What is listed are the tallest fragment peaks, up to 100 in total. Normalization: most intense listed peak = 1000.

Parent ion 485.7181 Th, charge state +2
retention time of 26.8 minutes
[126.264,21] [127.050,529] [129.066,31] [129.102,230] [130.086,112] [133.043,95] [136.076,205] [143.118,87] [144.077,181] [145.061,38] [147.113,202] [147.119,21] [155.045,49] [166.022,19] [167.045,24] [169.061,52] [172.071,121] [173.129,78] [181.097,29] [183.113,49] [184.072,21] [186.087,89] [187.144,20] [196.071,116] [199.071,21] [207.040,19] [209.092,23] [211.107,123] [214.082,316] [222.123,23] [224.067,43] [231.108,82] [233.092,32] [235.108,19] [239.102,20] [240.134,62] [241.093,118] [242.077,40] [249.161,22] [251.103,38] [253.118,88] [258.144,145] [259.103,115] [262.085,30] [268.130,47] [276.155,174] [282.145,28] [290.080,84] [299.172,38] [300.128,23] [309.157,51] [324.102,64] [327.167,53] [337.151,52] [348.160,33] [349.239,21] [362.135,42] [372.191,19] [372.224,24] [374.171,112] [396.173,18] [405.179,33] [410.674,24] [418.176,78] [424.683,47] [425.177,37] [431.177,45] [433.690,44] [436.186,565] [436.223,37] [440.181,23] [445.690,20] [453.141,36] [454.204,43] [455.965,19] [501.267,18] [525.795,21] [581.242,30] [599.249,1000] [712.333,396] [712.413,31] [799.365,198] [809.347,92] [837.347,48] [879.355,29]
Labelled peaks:
147.113  y1 +K
276.155  y2 +E
436.186  y3 +C[Carbamidomethyl]
599.249  y4 +Y
300.128  y4²⁺
712.333  y5 +L
799.365  y6 +S
172.071  b1 +[Carbamidomethyl]-N
259.103  b2 +S
372.191  b3 +L
129.102  y1-H2O
130.086  y1-NH3
258.144  y2-H2O
418.176  y3-H2O
581.242  y4-H2O
348.160  y5-NH3²⁺
241.093  b2-H2O
242.077  b2-NH3
144.077  a1
231.108  a2
262.085  int. C[Carbamidomethyl]E-CO
290.080  int. C[Carbamidomethyl]E
324.102  int. YC[Carbamidomethyl]
453.141  int. YC[Carbamidomethyl]E
133.043  imm C(cam)
136.076  imm Y
Candidate sequences:
* [Carbamidomethyl]-NSLYC[Carbamidomethyl]EK: 85%
PTMs: carbamidomethylation on the N-terminus and carbamidomethylation on C5 | Formula: C40H63N11O15S | Mass error: -1.0 ppm | Share of listed intensity explained: 58% | Backbone bonds with an ion: 6 of 6 | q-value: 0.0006 | Source protein: Ankyrin repeat domain-containing protein 17 isoform X1 (LOC113496677, A0A7E5VUF2) | Position in protein: 1684-1690 | Protein's organism: Trichoplusia ni

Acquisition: The specimen is from Trichoplusia ni. Recorded for this sample: strain: High Five cells; material: purified recombinant human UBR4/KCMF1/CALM1 complex with copurified insect proteins; extract: HisTrap affinity and size-exclusion purification. Protease: trypsin. Run on Orbitrap Exploris 480, fragmented with HCD.